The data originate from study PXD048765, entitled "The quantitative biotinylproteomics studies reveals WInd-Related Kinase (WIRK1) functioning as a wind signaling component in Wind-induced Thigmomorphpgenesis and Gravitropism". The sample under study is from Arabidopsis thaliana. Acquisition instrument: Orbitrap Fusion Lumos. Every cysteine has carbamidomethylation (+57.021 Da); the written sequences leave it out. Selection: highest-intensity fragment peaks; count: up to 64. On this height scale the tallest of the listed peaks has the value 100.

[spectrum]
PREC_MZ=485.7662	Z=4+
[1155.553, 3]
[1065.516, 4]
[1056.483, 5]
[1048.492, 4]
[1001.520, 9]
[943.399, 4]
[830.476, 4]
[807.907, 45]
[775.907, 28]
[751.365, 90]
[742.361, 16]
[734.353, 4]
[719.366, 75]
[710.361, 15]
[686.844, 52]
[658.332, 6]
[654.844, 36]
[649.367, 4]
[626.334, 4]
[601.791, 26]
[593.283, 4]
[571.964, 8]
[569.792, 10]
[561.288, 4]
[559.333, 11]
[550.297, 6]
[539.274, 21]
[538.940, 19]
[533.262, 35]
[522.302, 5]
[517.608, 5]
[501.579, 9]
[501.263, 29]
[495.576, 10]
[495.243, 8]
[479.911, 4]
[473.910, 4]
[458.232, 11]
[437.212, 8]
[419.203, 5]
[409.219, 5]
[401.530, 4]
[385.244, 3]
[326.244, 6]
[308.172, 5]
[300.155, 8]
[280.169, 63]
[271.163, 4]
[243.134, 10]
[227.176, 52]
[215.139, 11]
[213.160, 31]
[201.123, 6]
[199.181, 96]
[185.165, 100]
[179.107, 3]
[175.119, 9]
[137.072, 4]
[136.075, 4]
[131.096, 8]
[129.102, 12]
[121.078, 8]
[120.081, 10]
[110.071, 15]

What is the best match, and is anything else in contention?
ILVIEGLHPM[Oxidation]FDERVR
Match probability: 0.99

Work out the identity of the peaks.
110.071	Imm-H
120.081	Imm-F
175.119	y1
185.165	int. LV-CO
199.181	a2
213.160	int. LV
215.139	int. IE-CO
227.176	b2
243.134	int. IE
271.163	y4-H2O++
280.169	y4++
300.155	int. IEG
308.172	int. GLH
326.244	b3
401.530	y9+++
437.212	int. EGLH
458.232	y11+++
495.243	int. LHPM[Oxidation]
501.263	y8-CH4SO++
533.262	y8++
538.940	y13+++
539.274	y13+++ M+1
559.333	y4
569.792	y9-CH4SO++
571.964	y14+++
593.283	y9-NH3++
601.791	y9++
626.334	y10-CH4SO++
654.844	y11-CH4SO++
658.332	y10++
686.844	y11++
719.366	y12-CH4SO++
742.361	y12-H2O++
751.365	y12++
775.907	y13-CH4SO++
807.907	y13++
1001.520	y8-CH4SO
1048.492	y8-NH3
1065.516	y8

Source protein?
Phosphoribulokinase, chloroplastic (At1g32060, P25697), residues 166 to 181.

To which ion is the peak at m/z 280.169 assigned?
For m/z 280.169, the assignment is y4++: the last 4 residues (ERVR), charge 2+.